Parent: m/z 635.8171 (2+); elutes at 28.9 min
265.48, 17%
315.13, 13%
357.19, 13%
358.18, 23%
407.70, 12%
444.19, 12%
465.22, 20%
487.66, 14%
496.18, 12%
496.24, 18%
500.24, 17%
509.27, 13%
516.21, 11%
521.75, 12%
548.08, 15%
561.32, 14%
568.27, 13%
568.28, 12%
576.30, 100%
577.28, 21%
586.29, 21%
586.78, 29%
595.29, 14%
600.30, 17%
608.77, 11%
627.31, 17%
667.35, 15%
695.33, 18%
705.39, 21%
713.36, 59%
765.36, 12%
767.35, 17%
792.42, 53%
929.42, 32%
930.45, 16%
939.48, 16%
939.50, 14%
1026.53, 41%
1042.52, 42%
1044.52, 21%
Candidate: VELDTHGC[Propionamide]GLR
Assignment confidence: 99%
Modified residues: propionamide on C8 | Formula: C52H87N17O18S | Monoisotopic mass: 1269.6136 Da | Cleavages seen: 6 of 10 | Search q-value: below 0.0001 | Protein match: Vacuolar protein sorting-associated protein 11 homolog (VPS11, Q9H270) | Protein positions: 224-234 | Taxon: Homo sapiens | Measured neutral mass: 1269.620 Da
Fragment annotation: 576.30: y5, 713.36: y6, 357.19: y6++, 407.70: y7++, 929.42: y8, 465.22: y8++, 1042.52: y9, 521.75: y9++, 586.29: y10++, 695.33: b6, 577.28: y10-H2O++, 627.31: p-NH3++

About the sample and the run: The material is from Homo sapiens. Experimental condition: material: cerebral cortex; clinical group: Alzheimer disease; extract: sarkosyl-insoluble fraction. Protein cleavage by trypsin. Instrument: timsTOF Pro.